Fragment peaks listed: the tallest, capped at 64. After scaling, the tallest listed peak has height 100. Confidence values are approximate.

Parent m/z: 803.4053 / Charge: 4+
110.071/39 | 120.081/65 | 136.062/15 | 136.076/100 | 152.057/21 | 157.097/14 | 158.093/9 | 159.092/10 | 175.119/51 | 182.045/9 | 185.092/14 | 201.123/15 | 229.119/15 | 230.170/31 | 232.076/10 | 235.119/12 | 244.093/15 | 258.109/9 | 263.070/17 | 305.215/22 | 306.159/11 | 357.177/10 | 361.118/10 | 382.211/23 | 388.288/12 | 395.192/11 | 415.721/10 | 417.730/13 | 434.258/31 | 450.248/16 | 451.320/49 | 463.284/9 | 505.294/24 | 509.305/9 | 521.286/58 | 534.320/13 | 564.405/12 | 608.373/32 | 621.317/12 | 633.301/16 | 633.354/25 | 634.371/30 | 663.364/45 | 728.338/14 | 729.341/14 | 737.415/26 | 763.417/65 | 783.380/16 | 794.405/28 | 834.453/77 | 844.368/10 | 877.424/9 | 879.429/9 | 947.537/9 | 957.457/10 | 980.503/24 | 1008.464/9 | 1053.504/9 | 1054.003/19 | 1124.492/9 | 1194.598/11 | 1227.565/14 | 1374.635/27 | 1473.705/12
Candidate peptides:
1. [+304.2071]-SELEAIASPPAETHVFTVEDFDAFQR (strong)
Modifications: a TMTpro tag on the N-terminus; Precursor mass error: +2.5 ppm; Backbone bonds with an ion: 12 of 25; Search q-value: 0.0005; Species: Homo sapiens
Ions assigned: imm. H 110.071, imm. F 120.081, y1-NH3 158.093, y1 175.119, intact tag 305.215, internal-PPAE 395.192, y3 450.248, b2 521.286, internal-PPAETH 633.301, b3 634.371, b4 763.417, y6 783.380, b5 834.453, b6 947.537, y18++ 1053.504, y18++ M+1 1054.003, y10 1227.565, y11 1374.635, y12 1473.705
Probable co-eluting peptide: [+304.2071]-SAAEMYGSSFDLDYDFQR (3+), giving b2 463.284, b3 534.320, b4 663.364, y5 728.338, b5 794.405

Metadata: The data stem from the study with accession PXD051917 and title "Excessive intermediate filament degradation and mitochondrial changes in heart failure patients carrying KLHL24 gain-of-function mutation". Taxonomy: Homo sapiens. The protease used was trypsin. How were the spectra acquired? On Orbitrap Exploris 480, using HCD.